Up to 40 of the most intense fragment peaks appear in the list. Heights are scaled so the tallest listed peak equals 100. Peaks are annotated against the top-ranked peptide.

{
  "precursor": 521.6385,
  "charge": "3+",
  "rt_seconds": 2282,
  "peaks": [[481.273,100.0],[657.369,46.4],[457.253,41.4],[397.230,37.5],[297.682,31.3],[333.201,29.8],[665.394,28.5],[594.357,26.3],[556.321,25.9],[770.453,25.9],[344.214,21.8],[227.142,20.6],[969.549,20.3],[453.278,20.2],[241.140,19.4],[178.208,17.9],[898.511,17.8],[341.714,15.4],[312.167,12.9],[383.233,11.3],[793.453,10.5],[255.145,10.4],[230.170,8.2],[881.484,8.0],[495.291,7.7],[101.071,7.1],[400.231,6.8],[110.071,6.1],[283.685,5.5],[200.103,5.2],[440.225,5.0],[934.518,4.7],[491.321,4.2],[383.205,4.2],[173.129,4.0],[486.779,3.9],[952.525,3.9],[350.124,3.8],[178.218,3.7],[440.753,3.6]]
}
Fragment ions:
ion	m/z
y4+	400.231
y5+	457.253
y6+	556.321
y7+	657.369
y8+	770.453
y9+	898.511
y10+	969.549
b1+	344.214
b2+	481.273
b2++	241.140
b3+	594.357
b3++	297.682
b4+	665.394
b4++	333.201
b5+	793.453
b5++	397.230
y2-NH3+	255.145
y3-NH3+	312.167
y4-NH3+	383.205
y5-NH3+	440.225
y9-NH3+	881.484
y9-H2O++	440.753
y10-NH3+	952.525
b7-H2O++	495.291
a2+	453.278
int AQ	200.103
imm(Q)	101.071
imm(H)	110.071
whole tag	230.170
Matches:
1) [TMT6plex]-NHLAQLTVGAGPR [99%]
Modifications: a TMT 6/10/11-plex tag on the N-terminus
Elemental formula: C65[13C]4H116N21[15N]O19
Error: +2.9 ppm
Source protein: Sex hormone-binding globulin (SHBG, A0ABI8A7Z9)
Residues: 102-114
Precursor neutral mass: 1561.894 Da
Stretches of unproven order: A10-R13

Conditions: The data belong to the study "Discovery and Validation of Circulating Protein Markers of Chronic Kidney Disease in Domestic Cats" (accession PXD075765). The specimen is from Felis catus. Cleavage enzyme: trypsin. Measured on Orbitrap Fusion Lumos.